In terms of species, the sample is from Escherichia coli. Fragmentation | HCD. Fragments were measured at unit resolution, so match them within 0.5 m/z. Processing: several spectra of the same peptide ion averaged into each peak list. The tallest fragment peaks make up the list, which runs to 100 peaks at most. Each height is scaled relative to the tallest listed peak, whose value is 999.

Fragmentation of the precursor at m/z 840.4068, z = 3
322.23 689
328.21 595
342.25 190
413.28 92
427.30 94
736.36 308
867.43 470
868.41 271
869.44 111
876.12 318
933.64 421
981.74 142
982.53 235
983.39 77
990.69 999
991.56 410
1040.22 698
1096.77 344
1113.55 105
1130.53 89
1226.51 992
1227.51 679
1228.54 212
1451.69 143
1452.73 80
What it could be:
1. VDILVNN(deam)AGGGGPKPFDMPMADFR | moderate, 75%
2. VDILVN(deam)NAGGGGPKPFDMPMADFR | very weak, 15%
The peaks do not settle the modification site.
Protein match: 7alpha-hydroxysteroid dehydrogenase (hdhA, P0AET8)
Residues: 89-112
Ion assignments (first sequence):
* 322.23 = y2
* 736.36 = y6
* 867.43 = y7
* 982.53 = y8
* 1226.51 = y10
* 1451.69 = y12
* 876.12 = y17(2+)
* 933.64 = y18(2+)
* 990.69 = y19(2+)
* 1040.22 = y20(2+)
* 1096.77 = y21(2+)
* 328.21 = b3
* 981.74 = y19-H2O(2+)
* 413.28 = a4
* 868.41 = y7+i
* 983.39 = y8+i
* 1227.51 = y10+i
* 1452.73 = y12+i